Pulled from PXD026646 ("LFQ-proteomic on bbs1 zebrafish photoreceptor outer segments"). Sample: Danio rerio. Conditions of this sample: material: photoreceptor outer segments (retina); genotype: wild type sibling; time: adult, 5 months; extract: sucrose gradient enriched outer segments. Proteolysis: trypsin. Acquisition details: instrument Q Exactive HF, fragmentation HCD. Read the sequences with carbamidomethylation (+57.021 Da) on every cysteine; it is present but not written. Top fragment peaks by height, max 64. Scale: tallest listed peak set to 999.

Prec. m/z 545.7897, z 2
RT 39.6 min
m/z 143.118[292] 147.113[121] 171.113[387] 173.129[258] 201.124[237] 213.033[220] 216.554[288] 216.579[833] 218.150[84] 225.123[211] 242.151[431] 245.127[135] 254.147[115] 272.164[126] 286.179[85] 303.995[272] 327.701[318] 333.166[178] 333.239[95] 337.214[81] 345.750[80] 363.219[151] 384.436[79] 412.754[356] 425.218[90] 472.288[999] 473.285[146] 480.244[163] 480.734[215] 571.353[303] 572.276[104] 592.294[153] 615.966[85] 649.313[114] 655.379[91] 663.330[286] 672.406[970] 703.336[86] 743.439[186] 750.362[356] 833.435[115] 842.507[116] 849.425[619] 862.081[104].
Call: LQVTSHFMK
Assignment confidence: 98%
Not ruled out: n/a
Modified residues: none
Molecular formula: C49H79N13O13S
Explained intensity: 22%
Backbone bonds with an ion: 5 of 8
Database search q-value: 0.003
Protein: Acyl carrier protein (ndufab1a, Q6DH81)
Position in protein: 97-105
Stretches of unproven order: L1-Q2, S5-H6, F7-M8
Peak assignments: 147.113 [y1], 425.218 [y3], 649.313 [y5], 750.362 [y6], 849.425 [y7], 242.151 [b2], 480.244 [y8-H2O(2+)], 480.734 [y8-NH3(2+)], 225.123 [b2-NH3]
Apparently also in the isolation window: KADIGVAM(+15.99)GIAGSDVSK, 3+, precursor 545.62. Ions: 592.294 [y6], 655.379 [b7], 663.330 [y7], 833.435 [y9]